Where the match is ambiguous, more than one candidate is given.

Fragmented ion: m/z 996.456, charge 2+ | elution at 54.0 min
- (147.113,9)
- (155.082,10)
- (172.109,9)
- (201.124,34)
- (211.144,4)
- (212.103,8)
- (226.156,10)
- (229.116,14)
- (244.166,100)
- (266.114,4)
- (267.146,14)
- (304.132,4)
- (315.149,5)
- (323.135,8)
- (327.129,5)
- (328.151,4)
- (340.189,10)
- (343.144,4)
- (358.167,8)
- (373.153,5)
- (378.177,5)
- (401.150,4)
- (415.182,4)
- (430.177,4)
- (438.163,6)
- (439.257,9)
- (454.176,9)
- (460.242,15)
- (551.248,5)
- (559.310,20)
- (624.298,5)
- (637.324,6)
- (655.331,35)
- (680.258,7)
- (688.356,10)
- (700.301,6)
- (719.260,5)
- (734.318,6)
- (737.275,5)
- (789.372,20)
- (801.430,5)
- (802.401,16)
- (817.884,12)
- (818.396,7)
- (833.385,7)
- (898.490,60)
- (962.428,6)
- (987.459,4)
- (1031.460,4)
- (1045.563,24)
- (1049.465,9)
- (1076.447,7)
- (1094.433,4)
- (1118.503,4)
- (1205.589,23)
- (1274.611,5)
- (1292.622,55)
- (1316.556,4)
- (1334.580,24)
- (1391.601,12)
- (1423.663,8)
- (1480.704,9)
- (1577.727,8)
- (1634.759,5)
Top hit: DLEGPGMSC[Carbamidomethyl]FPLEVTDPK
How sure: 99%
Runners-up: none
Mods: carbamidomethylation on C9 | Share of listed intensity explained: 72% | From protein: 1-acylglycerone phosphate reductase (FUG_LOCUS580733, A0A4U9EJQ2) | Precursor neutral mass: 1990.897 Da | Stretches of unproven order: D1-L2, P5-G6, T15-D16
Peak identities: 147.113 -> y1, 244.166 -> y2, 460.242 -> y4, 559.310 -> y5, 688.356 -> y6, 801.430 -> y7, 898.490 -> y8, 1045.563 -> y9, 1205.589 -> y10, 1292.622 -> y11, 1423.663 -> y12, 1577.727 -> y14, 789.372 -> y14++, 1634.759 -> y15, 817.884 -> y15++, 229.116 -> b2, 358.167 -> b3, 415.182 -> b4, 700.301 -> b7, 1094.433 -> b10, 226.156 -> y2-H2O, 1274.611 -> y11-H2O, 551.248 -> b6-H2O, 201.124 -> a2, 987.459 -> parent-H2O++, 155.082 -> int(GP), 211.144 -> int(PL), 212.103 -> int(GPG), 340.189 -> int(PLE), 343.144 -> int(GPGM), 373.153 -> int(PGMS), 439.257 -> int(PLEV), 655.331 -> int(PLEVTD), 680.258 -> int(PGMSC[Carbamidomethyl]F)

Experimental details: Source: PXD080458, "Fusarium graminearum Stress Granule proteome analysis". The analysed material came from Fusarium graminearum. Conditions of this sample: extract: stress granule-enriched fraction. Proteolysis: trypsin. Measurements were performed with Q Exactive as the instrument.